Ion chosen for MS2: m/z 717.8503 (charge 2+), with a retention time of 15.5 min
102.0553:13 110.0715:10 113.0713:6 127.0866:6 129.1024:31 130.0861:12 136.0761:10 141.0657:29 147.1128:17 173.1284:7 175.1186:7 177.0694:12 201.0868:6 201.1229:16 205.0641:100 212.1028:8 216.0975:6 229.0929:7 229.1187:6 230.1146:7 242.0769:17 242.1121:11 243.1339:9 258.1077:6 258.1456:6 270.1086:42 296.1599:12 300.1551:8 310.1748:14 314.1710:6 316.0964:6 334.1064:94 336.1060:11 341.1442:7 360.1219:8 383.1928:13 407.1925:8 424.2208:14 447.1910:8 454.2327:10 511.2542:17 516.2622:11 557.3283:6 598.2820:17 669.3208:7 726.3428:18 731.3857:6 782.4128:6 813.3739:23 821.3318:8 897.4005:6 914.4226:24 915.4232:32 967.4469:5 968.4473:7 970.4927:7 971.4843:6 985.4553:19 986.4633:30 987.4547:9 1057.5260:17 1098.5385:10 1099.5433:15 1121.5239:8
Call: [Acetyl]-ASISSTDSKPM[Oxidation]PR
Certainty: 90%
Other contenders: none in contention
Monoisotopic mass: 1433.6820 Da | Intensity explained: 10% | Bond coverage: 5 of 12 | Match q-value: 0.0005 | Protein match: Sugar phosphate phosphatase (PTTT1_LOCUS47000, A0A8J9XBU4) | Protein positions: 2-14 | Neutral mass: 1433.686 Da | Stretches of unproven order: A1-S2, S4-D7, S8-K9, P10-P12
Ion assignments: 175.1186 y1, 201.0868 b2, 296.1599 b3-H2O, 314.1710 b3, 383.1928 b4-H2O, 516.2622 y4, 731.3857 y6, 782.4128 y7-CH4SO, 970.4927 y9-CH4SO, 1057.5260 y10-CH4SO, 1121.5239 y10
Likely interfering peptide: M[Oxidation]GELATSGASSNYK, charge 2, m/z 716.32; its peaks: 147.1128 y1, 205.0641 b2, 310.1748 y2, 334.1064 b3, 424.2208 y3, 447.1910 b4, 511.2542 y4, 598.2820 y5, 669.3208 y6, 726.3428 y7, 813.3739 y8, 914.4226 y9, 985.4553 y10, 1098.5385 y11

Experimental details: Organism: Phaeodactylum tricornutum. Experimental condition: strain: Pt1 CCMP2561; material: cells; time: 7 days. The digest was prepared with trypsin. Peptides were fragmented with HCD and the spectra were recorded on Q Exactive HF.